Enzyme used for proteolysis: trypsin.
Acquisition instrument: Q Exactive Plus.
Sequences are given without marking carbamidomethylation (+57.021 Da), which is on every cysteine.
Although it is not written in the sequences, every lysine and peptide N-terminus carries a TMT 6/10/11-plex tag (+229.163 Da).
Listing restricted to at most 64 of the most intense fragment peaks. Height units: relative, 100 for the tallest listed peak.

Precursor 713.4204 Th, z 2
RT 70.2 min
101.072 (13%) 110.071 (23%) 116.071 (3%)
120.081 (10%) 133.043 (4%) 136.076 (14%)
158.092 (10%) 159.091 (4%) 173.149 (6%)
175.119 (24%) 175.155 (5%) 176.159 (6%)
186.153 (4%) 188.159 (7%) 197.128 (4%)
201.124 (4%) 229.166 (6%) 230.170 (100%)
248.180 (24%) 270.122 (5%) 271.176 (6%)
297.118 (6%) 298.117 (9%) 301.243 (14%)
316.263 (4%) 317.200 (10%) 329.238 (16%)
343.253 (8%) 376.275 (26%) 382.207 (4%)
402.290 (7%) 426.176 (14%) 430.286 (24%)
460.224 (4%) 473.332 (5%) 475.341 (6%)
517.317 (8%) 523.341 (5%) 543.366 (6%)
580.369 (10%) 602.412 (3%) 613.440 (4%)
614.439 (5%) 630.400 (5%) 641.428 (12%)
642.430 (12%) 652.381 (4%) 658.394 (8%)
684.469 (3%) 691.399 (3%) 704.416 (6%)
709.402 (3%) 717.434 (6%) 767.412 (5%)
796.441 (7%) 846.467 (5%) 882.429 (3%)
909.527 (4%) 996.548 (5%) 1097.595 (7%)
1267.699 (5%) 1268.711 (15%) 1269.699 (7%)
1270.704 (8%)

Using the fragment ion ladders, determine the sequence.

Since the precursor at m/z 713.4204 has charge 2+, its neutral mass is 1424.826 Da.

With water plus a proton (19.018) as the starting point, the y ladder from the C-terminus reads:
y1 376.275: +357.257 = K(+229.16)
y2 523.341: +147.066 = F
y3 580.369: +57.028 = G
y4 709.402: +129.033 = E
y5 796.441: +87.039 = S
y6 909.527: +113.086 = L/I
y7 996.548: +87.021 = S
y8 1097.595: +101.047 = T
Remaining mass between the last y ion and MH+: 328.24 = V with the terminal +229.16

b series, read from the N-terminus, beginning at a proton (1.007):
b1 329.238: +328.231 = V with the terminal +229.16
b2 430.286: +101.048 = T
b3 517.317: +87.031 = S
b4 630.400: +113.083 = L/I
b5 717.434: +87.034 = S
b6 846.467: +129.033 = E
MH+ less water exceeds the last b ion by 561.36, corresponding to a stretch that the mass alone does not identify

Answer: the peptide is VTSLSEGFK, with calculated mass 1424.828 Da. Telling L from I takes more than these masses.

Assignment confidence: 0.99
Annotation: 120.08 (imm. F), 230.17 (cleaved tag), 301.24 (a1), 329.24 (b1), 376.28 (y1), 402.29 (a2), 430.29 (b2), 517.32 (b3), 523.34 (y2), 580.37 (y3), 630.40 (b4), 691.40 (y4-H2O), 704.42 (prec-H2O²⁺), 709.40 (y4), 717.43 (b5), 796.44 (y5), 846.47 (b6), 909.53 (y6), 996.55 (y7), 1097.60 (y8)